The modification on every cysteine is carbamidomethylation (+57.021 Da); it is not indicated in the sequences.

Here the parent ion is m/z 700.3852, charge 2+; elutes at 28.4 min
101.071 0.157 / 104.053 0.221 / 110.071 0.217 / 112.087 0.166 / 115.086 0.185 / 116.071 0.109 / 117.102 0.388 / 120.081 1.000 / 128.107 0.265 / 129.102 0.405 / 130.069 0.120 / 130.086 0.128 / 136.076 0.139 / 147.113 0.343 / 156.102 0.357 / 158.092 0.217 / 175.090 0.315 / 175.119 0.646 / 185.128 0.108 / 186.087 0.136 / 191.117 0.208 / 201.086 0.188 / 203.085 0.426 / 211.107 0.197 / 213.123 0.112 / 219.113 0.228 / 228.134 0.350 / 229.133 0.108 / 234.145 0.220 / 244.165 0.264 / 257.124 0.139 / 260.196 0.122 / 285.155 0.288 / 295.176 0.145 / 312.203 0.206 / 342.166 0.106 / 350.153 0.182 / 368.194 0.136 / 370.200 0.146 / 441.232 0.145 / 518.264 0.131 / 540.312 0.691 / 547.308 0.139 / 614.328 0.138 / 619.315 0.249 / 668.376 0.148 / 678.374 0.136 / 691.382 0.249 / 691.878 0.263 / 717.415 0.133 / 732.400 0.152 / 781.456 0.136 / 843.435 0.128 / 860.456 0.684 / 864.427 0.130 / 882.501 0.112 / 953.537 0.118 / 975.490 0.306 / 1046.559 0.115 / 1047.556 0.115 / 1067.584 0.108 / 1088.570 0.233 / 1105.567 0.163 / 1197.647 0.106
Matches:
1. [Acetyl]-LRLDQLTANSAR (confident, 99%)
Precursor mass error: -1.5 ppm; Share of listed intensity explained: 43%; Protein: Glial fibrillary acidic protein (GFAP, P14136); Residues: 125-136; Stretches of unproven order: S10-A11
Peak identities: Q immonium (101.071), R-NH3 immonium (112.087), a(1) (128.107), b(1) (156.102), y(1)-NH3 (158.092), y(1) (175.119), int(AN) (186.087), b(2)-NH3 (295.176), b(2) (312.203), y(5) (518.264), b(4) (540.312), y(11)-NH3++ (614.328), y(6) (619.315), b(5) (668.376), precursor-H2O++ (691.382), precursor-NH3++ (691.878), y(7) (732.400), b(6) (781.456), y(8)-NH3 (843.435), y(8) (860.456), b(7) (882.501), b(8) (953.537), y(9) (975.490), b(9) (1067.584), y(10) (1088.570)

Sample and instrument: Organism of origin: Homo sapiens. Recorded for this sample: run type: fraction series; material: post-mortem brain tissue; clinical group: dementia; fraction: ERLIC fraction 04. Cleaved with trypsin. Fragmentation = HCD.